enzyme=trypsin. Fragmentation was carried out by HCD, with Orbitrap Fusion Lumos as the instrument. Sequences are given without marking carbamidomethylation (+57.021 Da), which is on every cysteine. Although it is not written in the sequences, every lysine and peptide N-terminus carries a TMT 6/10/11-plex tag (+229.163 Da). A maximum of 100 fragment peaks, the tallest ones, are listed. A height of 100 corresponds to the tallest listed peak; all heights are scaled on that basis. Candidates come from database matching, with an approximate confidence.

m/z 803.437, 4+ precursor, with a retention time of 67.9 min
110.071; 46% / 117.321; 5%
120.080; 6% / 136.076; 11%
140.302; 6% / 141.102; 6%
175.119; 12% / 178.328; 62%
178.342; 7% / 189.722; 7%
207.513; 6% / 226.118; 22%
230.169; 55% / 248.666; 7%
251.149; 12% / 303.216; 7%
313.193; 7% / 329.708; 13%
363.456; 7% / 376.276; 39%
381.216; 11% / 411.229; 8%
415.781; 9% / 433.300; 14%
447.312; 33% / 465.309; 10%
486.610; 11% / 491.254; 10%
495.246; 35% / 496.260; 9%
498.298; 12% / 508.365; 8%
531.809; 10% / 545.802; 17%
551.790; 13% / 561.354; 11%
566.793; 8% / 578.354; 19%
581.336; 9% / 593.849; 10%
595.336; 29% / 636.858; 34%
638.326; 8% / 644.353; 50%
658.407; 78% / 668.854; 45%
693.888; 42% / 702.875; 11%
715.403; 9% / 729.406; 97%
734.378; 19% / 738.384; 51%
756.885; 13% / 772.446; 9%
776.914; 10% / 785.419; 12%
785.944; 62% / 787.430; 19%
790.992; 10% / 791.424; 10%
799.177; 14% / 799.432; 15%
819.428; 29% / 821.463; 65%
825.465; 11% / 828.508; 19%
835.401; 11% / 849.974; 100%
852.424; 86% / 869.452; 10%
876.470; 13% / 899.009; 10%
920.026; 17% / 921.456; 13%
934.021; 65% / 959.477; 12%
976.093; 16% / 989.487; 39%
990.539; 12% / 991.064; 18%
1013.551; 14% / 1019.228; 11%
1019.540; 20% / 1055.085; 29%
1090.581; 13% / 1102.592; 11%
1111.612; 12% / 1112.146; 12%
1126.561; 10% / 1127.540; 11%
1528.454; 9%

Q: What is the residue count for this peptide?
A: 23 amino acid residues.

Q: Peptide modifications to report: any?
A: Nope.

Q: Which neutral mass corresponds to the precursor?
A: 3209.719 Da, where the mass equals 4 times (m/z − 1.00728).

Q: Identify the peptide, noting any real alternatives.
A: GTSYKYEVALAGPALELHNCMAK
Estimated probability: 99%

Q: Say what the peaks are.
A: 110.071 [imm. H]; 136.076 [imm. Y]; 226.118 [internal AGP]; 230.169 [tag ion]; 251.149 [internal LH]; 376.276 [y1]; 447.312 [y2]; 495.246 [y6++]; 498.298 [b5++]; 551.790 [y7++]; 578.354 [y3]; 638.326 [b4]; 644.353 [b7++]; 693.888 [b8++]; 729.406 [b9++]; 738.384 [y4]; 756.885 [y11++]; 785.419 [y12++]; 785.944 [b10++]; 799.177 [parent-NH3++++]; 799.432 [parent-NH3++++ iso1]; 821.463 [b11++]; 835.401 [y5-NH3]; 849.974 [b12++]; 852.424 [y5]; 934.021 [b14++]; 989.487 [y6]; 1055.085 [b16++]; 1111.612 [b17++]